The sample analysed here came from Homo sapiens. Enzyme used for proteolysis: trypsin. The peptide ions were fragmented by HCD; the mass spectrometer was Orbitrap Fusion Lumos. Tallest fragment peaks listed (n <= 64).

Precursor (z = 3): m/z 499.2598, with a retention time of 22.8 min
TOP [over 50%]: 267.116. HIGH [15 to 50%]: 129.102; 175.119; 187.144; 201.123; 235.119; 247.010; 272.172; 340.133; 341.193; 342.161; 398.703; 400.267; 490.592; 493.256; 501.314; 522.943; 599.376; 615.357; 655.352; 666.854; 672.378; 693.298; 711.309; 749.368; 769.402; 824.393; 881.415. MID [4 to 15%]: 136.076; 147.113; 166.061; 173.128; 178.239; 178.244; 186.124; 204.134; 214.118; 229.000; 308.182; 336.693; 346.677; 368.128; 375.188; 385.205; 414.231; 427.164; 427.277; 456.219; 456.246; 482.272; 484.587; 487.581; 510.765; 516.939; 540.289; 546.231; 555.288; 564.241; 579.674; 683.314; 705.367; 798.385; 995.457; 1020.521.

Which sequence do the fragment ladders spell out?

The uncharged mass of the precursor at m/z 499.2598 (3+) is 1494.758 Da.

The y series goes from the C-terminus, and its starting value is water plus a proton (19.018):
y1 175.119: +156.101 = R
y2 272.172: +97.053 = P
y3 400.267: +128.095 = K
y4 501.314: +101.047 = T
y5 615.357: +114.043 = N
y6 672.378: +57.021 = G
Remaining mass between the last y ion and MH+: 823.39 = an unresolved gap

b series read N-terminus first; origin at a proton (1.007):
b ion 564.241: +563.234 = an unresolved gap
b ion 711.309: +147.068 = F
b ion 824.393: +113.084 = L/I
b ion 881.415: +57.022 = G
b ion 995.457: +114.042 = N

Sequence with mass gaps: <563.234>FLGNTKPR. Each L may be isoleucine.

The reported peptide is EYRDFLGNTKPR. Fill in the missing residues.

563.234 = EYRD (calculated 563.234)
The peptide's calculated mass is 1494.758 Da.

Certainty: 99%
Ions assigned: 672.378 y6 | 711.309 b5 | 272.172 y2 | 493.256 prec-H2O 3+ | 501.314 y4 | 881.415 b7 | 655.352 y6-NH3 | 693.298 b5-H2O | 615.357 y5 | 175.119 y1 | 824.393 b6 | 400.267 y3 | 336.693 y6 2+ | 456.246 y11 3+ | 564.241 b4 | 995.457 b8 | 136.076 Y immonium | 546.231 b4-H2O | 308.182 y5 2+ | 683.314 a5